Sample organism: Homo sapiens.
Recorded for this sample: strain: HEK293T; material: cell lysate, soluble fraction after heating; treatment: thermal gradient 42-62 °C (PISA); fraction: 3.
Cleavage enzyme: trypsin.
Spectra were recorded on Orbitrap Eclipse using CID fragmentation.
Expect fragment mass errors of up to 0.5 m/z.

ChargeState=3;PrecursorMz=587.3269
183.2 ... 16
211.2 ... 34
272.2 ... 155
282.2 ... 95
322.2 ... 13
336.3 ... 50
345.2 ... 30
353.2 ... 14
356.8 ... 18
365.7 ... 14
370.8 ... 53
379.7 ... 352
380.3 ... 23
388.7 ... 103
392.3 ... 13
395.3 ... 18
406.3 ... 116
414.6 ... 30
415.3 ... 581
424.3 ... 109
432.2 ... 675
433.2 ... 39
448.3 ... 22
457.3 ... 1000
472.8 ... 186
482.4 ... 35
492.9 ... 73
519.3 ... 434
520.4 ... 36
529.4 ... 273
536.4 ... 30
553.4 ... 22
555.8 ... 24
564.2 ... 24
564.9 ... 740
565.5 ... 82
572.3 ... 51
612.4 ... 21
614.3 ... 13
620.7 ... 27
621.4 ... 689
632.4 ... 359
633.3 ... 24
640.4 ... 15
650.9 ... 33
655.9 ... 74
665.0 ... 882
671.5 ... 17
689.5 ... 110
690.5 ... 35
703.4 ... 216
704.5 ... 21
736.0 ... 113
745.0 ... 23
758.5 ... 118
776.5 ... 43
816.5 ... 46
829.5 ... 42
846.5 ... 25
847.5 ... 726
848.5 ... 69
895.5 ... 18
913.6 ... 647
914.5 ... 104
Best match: (tmtpro)-TPSVSAPLALSC(cam)PR (confidence 99%)
Formula: C70[13C]7H131N19[15N]2O23S; Monoisotopic mass: 1758.9623 Da; Share of listed intensity explained: 82%; Bond coverage: 10 of 13; Protein: LIM domain-containing protein 1 (LIMD1, Q9UGP4); Organism: Homo sapiens
Labelled peaks:
183.2 ... 16 [unknown]
211.2 ... 34 [unknown]
272.2 ... 155 [y2]
282.2 ... 95 [unknown]
322.2 ... 13 [unknown]
336.3 ... 50 [unknown]
345.2 ... 30 [unknown]
353.2 ... 14 [unknown]
356.8 ... 18 [unknown]
365.7 ... 14 [unknown]
370.8 ... 53 [unknown]
379.7 ... 352 [unknown]
380.3 ... 23 [unknown]
388.7 ... 103 [b5^2]
392.3 ... 13 [unknown]
395.3 ... 18 [unknown]
406.3 ... 116 [b1]
414.6 ... 30 [unknown]
415.3 ... 581 [unknown]
424.3 ... 109 [b6^2]
432.2 ... 675 [y3]
433.2 ... 39 [y3 iso1]
448.3 ... 22 [y8-H2O^2]
457.3 ... 1000 [y8^2]
472.8 ... 186 [b7^2]
482.4 ... 35 [unknown]
492.9 ... 73 [y9^2]
519.3 ... 434 [y4]
520.4 ... 36 [unknown]
529.4 ... 273 [b8^2]
536.4 ... 30 [y10^2]
553.4 ... 22 [unknown]
555.8 ... 24 [unknown]
564.2 ... 24 [unknown]
564.9 ... 740 [b9^2]
565.5 ... 82 [unknown]
572.3 ... 51 [b3-H2O]
612.4 ... 21 [b10-H2O^2]
614.3 ... 13 [unknown]
620.7 ... 27 [unknown]
621.4 ... 689 [b10^2]
632.4 ... 359 [y5]
633.3 ... 24 [y5 iso1]
640.4 ... 15 [unknown]
650.9 ... 33 [unknown]
655.9 ... 74 [unknown]
665.0 ... 882 [b11^2]
671.5 ... 17 [unknown]
689.5 ... 110 [b4]
690.5 ... 35 [b4 iso1]
703.4 ... 216 [y6]
704.5 ... 21 [y6 iso1]
736.0 ... 113 [b12-H2O^2]
745.0 ... 23 [b12^2]
758.5 ... 118 [b5-H2O]
776.5 ... 43 [b5]
816.5 ... 46 [y7]
829.5 ... 42 [b6-H2O]
846.5 ... 25 [unknown]
847.5 ... 726 [b6]
848.5 ... 69 [b6 iso1]
895.5 ... 18 [unknown]
913.6 ... 647 [y8]
914.5 ... 104 [y8 iso1]